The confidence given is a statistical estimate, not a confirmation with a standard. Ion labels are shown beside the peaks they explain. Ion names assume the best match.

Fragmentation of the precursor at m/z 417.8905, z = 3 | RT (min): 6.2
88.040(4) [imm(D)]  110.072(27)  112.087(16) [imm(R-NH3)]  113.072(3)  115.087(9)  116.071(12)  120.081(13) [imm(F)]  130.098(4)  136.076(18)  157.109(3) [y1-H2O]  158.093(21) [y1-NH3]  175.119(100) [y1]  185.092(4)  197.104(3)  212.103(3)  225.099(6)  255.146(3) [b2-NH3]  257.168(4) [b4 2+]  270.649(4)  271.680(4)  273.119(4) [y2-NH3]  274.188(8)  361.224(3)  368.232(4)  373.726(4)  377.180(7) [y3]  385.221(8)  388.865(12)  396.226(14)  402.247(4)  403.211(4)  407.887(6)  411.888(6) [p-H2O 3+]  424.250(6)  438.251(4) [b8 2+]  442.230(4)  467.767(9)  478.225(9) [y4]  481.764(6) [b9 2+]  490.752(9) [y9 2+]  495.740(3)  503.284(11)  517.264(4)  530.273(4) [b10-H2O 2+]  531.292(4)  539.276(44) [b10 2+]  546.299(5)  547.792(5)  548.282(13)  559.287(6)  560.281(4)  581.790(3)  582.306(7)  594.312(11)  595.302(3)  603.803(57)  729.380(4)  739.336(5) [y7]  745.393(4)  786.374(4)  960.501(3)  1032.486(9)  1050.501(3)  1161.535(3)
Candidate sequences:
1. SR[Dimethyl]GR[Dimethyl]GGFTSDR (0.85)
2. another sequence or form (0.15)
Cleavages seen: 6 of 10
Organism: Mus musculus
Stretches of unproven order: S1-R2, G3-R4, G5-F7

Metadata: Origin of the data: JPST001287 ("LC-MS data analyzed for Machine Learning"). Sample organism: Mus musculus. Method study using machine learning to classify true peptide chromatographic peaks versus noise in LC-MS/MS data. Tryptic digests of a single mouse liver were analysed unlabelled for algorithm training and evaluation, and as a 1:1 mixture of light and heavy dimethyl-labelled peptides for a quantitative test. Experimental condition: strain: C57BL/6; material: liver; health: healthy adult male; extract: tryptic and Lys-C peptides; mix: light and heavy dimethyl-labelled liver digest 1:1. The peptides result from digestion with trypsin. Mass spectrometer: Q Exactive.